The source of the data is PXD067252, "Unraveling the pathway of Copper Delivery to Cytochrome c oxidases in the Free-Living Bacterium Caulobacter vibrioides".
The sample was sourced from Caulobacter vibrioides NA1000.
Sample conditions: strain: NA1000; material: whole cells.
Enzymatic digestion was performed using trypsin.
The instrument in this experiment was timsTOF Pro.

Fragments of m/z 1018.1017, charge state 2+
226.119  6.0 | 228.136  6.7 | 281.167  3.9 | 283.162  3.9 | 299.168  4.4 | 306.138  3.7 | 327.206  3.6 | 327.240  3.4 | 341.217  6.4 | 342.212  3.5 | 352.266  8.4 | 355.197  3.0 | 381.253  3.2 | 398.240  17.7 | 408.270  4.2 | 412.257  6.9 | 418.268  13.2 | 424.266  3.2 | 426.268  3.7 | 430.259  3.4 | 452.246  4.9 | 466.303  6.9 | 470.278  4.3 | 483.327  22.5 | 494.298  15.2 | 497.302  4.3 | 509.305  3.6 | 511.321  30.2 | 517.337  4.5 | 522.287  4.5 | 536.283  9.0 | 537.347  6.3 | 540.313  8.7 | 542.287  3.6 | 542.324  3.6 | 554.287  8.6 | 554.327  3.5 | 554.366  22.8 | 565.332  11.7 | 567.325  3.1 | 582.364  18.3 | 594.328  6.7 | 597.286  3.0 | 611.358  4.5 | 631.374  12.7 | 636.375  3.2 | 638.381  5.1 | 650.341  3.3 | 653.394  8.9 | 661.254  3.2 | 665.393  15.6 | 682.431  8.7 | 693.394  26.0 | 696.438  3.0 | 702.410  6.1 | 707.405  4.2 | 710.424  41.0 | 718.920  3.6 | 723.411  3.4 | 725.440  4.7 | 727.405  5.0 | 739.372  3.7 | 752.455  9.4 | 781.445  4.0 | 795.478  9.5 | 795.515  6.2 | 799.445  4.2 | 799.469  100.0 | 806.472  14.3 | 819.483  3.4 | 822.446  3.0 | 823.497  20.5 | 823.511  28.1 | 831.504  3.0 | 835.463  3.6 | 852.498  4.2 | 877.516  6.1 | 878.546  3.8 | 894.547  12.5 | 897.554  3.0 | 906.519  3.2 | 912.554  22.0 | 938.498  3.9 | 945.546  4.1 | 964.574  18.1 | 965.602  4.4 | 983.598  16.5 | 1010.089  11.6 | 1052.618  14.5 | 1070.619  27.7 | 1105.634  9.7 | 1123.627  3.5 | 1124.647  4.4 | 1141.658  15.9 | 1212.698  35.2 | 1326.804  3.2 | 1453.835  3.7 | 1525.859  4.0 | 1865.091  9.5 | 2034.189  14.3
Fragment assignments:
* 418.268 = y4
* 517.337 = y5
* 631.374 = y7
* 702.410 = y8
* 799.469 = y9
* 912.554 = y10
* 983.598 = y11
* 1070.619 = y12
* 1141.658 = y13
* 1212.698 = y14
* 1453.835 = y16
* 819.483 = y18^2
* 1865.091 = y20
* 398.240 = b4
* 511.321 = b5
* 582.364 = b6
* 710.424 = b7
* 823.497 = b8
* 894.547 = b9
* 1052.618 = b11
* 1123.627 = b12
* 781.445 = y9-18
* 1124.647 = y13-17
* 718.920 = y16-17^2
* 494.298 = b5-17
* 565.332 = b6-17
* 693.394 = b7-17
* 806.472 = b8-17
* 877.516 = b9-17
* 1105.634 = b12-18
* 483.327 = a5
* 554.366 = a6
* 795.515 = a8
* 226.119 = int PAG
* 228.136 = int LN
* 327.206 = int VLN
* 341.217 = int LNI
* 412.257 = int LNIA
Proposed sequence: AVLNIAQIAASALPAGGVATVK
Match confidence: 0.99
Modified residues: none | Precursor mass error: +2.5 ppm | Share of listed intensity explained: 63% | Taxon: Caulobacter vibrioides | Precursor neutral mass: 2034.189 Da